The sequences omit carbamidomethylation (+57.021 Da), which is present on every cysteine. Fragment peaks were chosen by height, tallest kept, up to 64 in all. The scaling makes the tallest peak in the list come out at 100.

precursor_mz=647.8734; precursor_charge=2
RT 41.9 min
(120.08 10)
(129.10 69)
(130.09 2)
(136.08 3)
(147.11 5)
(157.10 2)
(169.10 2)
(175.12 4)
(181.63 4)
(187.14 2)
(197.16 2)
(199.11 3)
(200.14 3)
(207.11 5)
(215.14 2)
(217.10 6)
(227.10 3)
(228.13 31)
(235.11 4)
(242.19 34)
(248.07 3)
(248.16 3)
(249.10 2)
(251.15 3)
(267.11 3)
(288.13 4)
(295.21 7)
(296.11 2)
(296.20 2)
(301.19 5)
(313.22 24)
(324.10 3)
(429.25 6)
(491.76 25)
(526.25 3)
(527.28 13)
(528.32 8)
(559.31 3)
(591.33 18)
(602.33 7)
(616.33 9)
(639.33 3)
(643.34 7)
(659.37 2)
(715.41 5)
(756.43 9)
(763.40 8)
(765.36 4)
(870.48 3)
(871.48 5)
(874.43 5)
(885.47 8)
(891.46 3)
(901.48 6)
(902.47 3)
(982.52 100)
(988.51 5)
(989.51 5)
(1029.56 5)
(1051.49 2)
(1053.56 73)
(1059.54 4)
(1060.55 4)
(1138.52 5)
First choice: IKAPELDVQGPK (0.99)
Monoisotopic mass: 1293.7293 Da
Precursor error: +2.3 ppm
Explained intensity: 73%
Measured neutral mass: 1293.732 Da
Order not fixed by the main ion series: G10-P11
Annotated peaks: 129.10 (y1-H2O+), 130.09 (y1-NH3+), 147.11 (y1+), 169.10 (internal AP), 199.11 (internal PE-CO), 200.14 (internal KA), 227.10 (internal PE), 228.13 (internal VQ), 242.19 (b2+), 295.21 (b3-H2O+), 296.20 (b3-NH3+), 301.19 (y3+), 313.22 (b3+), 429.25 (y4+), 491.76 (y9++), 527.28 (y10++), 528.32 (y5+), 591.33 (y11++), 643.34 (y6+), 756.43 (y7+), 885.47 (y8+), 982.52 (y9+), 1053.56 (y10+)
Probable second peptide in the scan: FSASGELGNGNIK, charge 2, m/z 647.33; its peaks: 235.11 (b2+), 602.33 (y6+), 715.41 (y7+), 988.51 (y10+), 1059.54 (y11+)

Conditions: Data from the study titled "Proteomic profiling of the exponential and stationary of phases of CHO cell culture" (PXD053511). Species: Cricetulus griseus. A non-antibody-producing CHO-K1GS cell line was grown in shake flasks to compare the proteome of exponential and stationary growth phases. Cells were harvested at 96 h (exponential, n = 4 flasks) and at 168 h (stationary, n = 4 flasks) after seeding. Sample conditions: strain: CHO-K1GS (non-antibody producing); material: cell pellet; medium: CD FortiCHO with 4 mM L-glutamine; treatment: cycloheximide before harvest; dose: 100 µg/ml for 5 min; time: 96 h (exponential phase). Proteolytic enzyme: trypsin. MS instrument: Orbitrap Eclipse | fragmentation: HCD.